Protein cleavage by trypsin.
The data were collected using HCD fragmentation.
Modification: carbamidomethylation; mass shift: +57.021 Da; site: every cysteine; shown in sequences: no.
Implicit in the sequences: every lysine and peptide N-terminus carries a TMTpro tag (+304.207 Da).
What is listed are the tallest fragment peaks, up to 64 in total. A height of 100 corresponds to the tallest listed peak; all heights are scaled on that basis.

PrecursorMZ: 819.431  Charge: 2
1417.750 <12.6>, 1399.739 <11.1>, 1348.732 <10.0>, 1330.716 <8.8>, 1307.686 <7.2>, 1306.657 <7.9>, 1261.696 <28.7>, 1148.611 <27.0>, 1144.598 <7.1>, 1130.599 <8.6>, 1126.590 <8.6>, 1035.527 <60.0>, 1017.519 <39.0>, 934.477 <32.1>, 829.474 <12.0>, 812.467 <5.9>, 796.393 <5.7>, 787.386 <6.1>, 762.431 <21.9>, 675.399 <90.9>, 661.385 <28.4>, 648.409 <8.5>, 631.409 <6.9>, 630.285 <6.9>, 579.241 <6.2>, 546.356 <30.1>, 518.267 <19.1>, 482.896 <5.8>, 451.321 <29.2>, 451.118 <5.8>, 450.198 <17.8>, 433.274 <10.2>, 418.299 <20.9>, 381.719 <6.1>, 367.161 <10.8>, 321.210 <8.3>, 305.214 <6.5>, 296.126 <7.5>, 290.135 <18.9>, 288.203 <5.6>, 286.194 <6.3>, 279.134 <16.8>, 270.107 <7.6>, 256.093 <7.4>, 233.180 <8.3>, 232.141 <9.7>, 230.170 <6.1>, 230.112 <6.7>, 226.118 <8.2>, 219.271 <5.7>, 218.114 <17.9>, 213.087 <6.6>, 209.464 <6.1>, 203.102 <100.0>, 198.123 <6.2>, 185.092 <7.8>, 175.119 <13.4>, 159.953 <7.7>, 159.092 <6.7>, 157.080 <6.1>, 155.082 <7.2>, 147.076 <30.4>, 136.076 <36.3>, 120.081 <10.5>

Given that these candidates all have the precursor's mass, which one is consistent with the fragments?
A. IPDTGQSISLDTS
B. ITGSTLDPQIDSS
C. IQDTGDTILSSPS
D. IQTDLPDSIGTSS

IQDTGDTILSSPS, listed as C.

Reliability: 99%
Peak assignments: 185.092 [y2-H2O]; 203.102 [y2]; 290.135 [y3]; 305.214 [cleaved tag]; 418.299 [b1]; 546.356 [b2]; 661.385 [b3]; 762.431 [b4]; 934.477 [b6]; 1017.519 [b7-H2O]; 1035.527 [b7]; 1130.599 [b8-H2O]; 1148.611 [b8]; 1261.696 [b9]; 1330.716 [b10-H2O]; 1348.732 [b10]; 1417.750 [b11-H2O]